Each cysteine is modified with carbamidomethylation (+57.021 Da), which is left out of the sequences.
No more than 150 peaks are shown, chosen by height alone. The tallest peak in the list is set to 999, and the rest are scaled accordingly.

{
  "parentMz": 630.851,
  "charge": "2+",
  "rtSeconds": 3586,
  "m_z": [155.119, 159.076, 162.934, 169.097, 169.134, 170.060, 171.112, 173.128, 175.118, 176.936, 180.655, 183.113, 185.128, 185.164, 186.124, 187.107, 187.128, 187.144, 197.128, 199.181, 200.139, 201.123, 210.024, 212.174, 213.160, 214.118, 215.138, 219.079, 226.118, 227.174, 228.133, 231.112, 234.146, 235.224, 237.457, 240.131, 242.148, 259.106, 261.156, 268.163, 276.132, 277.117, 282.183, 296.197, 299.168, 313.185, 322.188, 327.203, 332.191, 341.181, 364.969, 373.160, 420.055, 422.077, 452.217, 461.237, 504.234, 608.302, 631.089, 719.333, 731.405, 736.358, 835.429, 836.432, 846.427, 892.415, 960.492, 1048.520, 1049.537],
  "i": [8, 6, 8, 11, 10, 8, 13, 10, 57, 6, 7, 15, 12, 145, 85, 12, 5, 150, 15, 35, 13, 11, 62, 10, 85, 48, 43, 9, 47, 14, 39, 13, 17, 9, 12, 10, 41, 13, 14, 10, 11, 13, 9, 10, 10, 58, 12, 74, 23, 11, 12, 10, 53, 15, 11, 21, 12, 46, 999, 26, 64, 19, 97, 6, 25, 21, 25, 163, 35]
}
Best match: IVNVVQFEANK
Match probability: 99%
Elemental formula: C57H93N15O17
Intensity explained: 20%
Cleavages seen: 8 of 10
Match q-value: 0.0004
Observed mass: 1259.687 Da
Order not shown by the fragments: I1-V2, N10-K11
Explained peaks:
185.164,a2
213.160,b2
261.156,y2
313.185,int. VNV
327.203,b3
332.191,y3
461.237,y4
608.302,y5
719.333,y6-NH3
736.358,y6
835.429,y7
836.432,y7 M+1

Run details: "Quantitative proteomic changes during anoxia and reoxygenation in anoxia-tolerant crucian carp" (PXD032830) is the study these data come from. Conditions of this sample: organism: Carassius carassius. Proteins were cut into peptides with trypsin. The measurements were made on Q Exactive.